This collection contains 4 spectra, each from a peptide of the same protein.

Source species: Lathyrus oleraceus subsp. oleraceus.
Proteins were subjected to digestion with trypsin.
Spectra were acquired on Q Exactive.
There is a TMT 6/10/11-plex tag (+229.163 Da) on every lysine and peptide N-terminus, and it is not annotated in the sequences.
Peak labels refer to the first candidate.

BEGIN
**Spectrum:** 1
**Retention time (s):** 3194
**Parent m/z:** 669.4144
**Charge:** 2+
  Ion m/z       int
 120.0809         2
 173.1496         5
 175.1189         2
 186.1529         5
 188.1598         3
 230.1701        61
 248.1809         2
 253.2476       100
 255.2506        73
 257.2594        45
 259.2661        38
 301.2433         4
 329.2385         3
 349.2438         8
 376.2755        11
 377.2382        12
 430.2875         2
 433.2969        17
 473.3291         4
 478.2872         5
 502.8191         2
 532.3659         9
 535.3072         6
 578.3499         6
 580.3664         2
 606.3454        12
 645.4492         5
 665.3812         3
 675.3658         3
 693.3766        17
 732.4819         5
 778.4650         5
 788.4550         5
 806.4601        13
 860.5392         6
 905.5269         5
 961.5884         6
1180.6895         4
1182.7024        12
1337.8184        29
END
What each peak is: y1 = 376.2755, y2 = 433.2969, y3 = 532.3659, y4 = 645.4492, y5 = 732.4819, y7 = 860.5392, y8 = 961.5884, b1 = 377.2382, b2 = 478.2872, b3 = 535.3072, b4 = 606.3454, b5 = 693.3766, b6 = 806.4601, b7 = 905.5269, b5-H2O = 675.3658, b6-H2O = 788.4550, a1 = 349.2438, a4 = 578.3499, a5 = 665.3812, a6 = 778.4650, precursor = 1337.8184, immonium F = 120.0809, whole tag = 230.1701
Possible peptides:
1. FTGASLVGK (confidence 99%)

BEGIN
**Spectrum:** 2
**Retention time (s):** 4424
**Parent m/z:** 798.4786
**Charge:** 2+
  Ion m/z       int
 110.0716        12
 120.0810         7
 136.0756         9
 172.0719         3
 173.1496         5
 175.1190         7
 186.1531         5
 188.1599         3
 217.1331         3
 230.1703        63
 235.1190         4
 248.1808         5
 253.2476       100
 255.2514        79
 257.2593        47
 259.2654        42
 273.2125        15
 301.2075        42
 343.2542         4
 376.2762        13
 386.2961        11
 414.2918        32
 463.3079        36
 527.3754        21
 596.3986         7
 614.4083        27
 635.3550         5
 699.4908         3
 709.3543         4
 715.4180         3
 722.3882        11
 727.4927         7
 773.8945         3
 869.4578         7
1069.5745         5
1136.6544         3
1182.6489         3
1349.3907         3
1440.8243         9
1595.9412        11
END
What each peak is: y1 = 376.2762, y2 = 463.3079, y4 = 635.3550, y5 = 722.3882, y6 = 869.4578, y8 = 1069.5745, y9 = 1182.6489, b1 = 301.2075, b2 = 414.2918, b3 = 527.3754, b4 = 614.4083, b5 = 727.4927, b4-H2O = 596.3986, a1 = 273.2125, a2 = 386.2961, precursor = 1595.9412, immonium F = 120.0810, whole tag = 230.1703
Possible peptides:
1. AILSLFSGDSK (confidence 99%)

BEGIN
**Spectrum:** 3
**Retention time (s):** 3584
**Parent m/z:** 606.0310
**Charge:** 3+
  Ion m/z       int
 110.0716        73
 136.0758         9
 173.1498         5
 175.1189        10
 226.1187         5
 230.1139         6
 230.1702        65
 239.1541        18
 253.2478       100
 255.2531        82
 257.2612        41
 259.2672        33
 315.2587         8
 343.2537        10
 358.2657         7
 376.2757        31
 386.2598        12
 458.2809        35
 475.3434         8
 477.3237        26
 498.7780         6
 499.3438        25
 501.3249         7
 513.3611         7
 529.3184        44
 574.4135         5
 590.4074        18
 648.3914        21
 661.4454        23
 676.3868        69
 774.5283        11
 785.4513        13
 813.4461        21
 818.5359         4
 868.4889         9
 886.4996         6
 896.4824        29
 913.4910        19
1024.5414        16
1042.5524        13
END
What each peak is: y1 = 376.2757, y2 = 477.3237, y3 = 590.4074, y4 = 661.4454, y5 = 774.5283, b1 = 343.2537, b2 = 458.2809, b3 = 529.3184, b4 = 676.3868, b5 = 813.4461, b7 = 1042.5524, y1-H2O = 358.2657, b6-H2O = 896.4824, b7-H2O = 1024.5414, a1 = 315.2587, a3 = 501.3249, a4 = 648.3914, a5 = 785.4513, internal TQ = 230.1139, immonium H = 110.0716, whole tag = 230.1702
Possible peptides:
1. IDAFHTQLALTK (confidence 99%)

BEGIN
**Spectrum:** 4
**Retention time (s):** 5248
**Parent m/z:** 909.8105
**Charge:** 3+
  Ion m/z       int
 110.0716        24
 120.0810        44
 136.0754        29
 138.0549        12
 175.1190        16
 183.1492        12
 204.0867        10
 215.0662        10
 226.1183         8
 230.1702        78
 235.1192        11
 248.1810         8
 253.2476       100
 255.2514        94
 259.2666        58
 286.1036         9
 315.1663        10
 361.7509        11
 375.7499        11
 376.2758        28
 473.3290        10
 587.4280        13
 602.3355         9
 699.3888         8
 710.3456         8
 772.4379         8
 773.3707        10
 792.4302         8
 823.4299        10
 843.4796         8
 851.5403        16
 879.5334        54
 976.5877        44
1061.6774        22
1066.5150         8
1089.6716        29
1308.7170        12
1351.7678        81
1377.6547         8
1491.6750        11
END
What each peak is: y1 = 175.1190, y6 = 710.3456, y7 = 823.4299, y9 = 1066.5150, y12 = 1491.6750, b1 = 587.4280, b2++ = 375.7499, b3 = 879.5334, b4 = 976.5877, b5 = 1089.6716, b7 = 1351.7678, a3 = 851.5403, a5 = 1061.6774, immonium F = 120.0810, immonium Y = 136.0754, whole tag = 230.1702
Possible peptides:
1. KYEPLFDYFNELSETAFR (confidence 99%)

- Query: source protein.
  isoleucine--tRNA ligase (KIW84_073892, A0A9D4VQP5, Pisum sativum).

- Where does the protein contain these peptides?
  IDAFHTQLALTK (26-37), FTGASLVGK (313-321), KYEPLFDYFNELSETAFR (322-339), AILSLFSGDSK (1109-1119).

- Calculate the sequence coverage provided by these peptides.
  The sequence coverage is 50 of 1180 residues, equal to 4%.